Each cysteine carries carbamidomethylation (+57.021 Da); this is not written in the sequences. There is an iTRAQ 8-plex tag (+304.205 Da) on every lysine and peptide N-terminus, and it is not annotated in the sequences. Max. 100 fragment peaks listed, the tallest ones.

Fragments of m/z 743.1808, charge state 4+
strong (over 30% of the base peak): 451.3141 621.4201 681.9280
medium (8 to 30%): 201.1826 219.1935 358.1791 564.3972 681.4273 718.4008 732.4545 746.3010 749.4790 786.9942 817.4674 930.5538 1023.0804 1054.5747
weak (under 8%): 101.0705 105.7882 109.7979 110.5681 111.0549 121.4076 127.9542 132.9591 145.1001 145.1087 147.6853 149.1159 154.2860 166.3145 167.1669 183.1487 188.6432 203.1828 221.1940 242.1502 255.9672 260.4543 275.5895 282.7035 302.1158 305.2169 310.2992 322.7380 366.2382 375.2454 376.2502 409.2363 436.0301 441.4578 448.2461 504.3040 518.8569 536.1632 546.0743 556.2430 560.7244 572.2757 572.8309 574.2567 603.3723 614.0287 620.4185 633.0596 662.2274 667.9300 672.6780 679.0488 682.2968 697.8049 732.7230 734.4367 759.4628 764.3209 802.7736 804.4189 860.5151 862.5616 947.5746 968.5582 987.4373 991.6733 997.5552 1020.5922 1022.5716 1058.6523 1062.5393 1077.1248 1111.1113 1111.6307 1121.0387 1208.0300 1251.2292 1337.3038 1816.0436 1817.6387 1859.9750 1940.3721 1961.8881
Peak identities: Imm-Q 101.0705; int(LQ) 242.1502; y(2)^2 282.7035; int(PIM[+15.9949]) 358.1791; y(4)^2 375.2454; b(1) 376.2502; y(1) 451.3141; b(3) 504.3040; y(2) 564.3972; int(PIM[+15.9949]SE) 574.2567; b(4) 603.3723; y(3) 621.4201; b(8)^2 681.9280; b(5) 718.4008; y(4)-NH3 732.4545; y(4) 749.4790; b(10)^2 786.9942; y(12)^2 804.4189; b(6) 817.4674; b(11)^2 860.5151; y(5) 862.5616; b(7) 930.5538; b(13)^2 968.5582; y(13)^2 1020.5922; b(15)^2 1054.5747; y(14)^2 1077.1248; b(16)^2 1111.1113; b(16)^2 isotope 1111.6307
Leading candidate: AGAVDVIKPIM[+15.9949]SEGDLQGLK - 98%
Formula: C110[13C]21H225N32[15N]3O39S | Calculated monoisotopic mass: 2968.7035 Da

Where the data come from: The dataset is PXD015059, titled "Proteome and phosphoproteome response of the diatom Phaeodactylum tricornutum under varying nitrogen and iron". The sample under study is from Phaeodactylum tricornutum. Sample conditions: material: cells; fraction: fraction 1. Data acquired on LTQ Orbitrap Velos.